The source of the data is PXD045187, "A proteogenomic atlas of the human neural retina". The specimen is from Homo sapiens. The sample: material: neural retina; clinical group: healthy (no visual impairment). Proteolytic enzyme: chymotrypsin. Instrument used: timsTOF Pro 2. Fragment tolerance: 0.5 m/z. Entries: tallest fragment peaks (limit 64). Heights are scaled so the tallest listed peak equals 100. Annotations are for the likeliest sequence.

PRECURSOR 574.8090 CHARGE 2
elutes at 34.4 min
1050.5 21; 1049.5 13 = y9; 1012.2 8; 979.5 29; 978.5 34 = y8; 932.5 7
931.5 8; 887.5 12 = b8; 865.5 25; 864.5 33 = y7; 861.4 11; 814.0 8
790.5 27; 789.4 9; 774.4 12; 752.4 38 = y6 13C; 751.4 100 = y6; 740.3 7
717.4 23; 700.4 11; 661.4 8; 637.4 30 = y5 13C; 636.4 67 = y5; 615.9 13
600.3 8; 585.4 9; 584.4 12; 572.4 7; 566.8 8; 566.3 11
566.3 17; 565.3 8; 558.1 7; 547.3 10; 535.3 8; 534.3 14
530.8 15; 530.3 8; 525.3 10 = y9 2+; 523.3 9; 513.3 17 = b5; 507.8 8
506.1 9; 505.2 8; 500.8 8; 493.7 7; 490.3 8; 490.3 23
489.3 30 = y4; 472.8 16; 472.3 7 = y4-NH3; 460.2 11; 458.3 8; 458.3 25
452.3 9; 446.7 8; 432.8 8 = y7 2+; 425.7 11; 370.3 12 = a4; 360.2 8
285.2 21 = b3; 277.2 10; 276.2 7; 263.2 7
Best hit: VANLDFKVGW 0.99
Modified residues: none
Precursor mass error: +0.7 ppm
Share of listed intensity explained: 43%
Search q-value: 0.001
Precursor neutral mass: 1147.603 Da
Residues the ladder does not order: K7-V8, G9-W10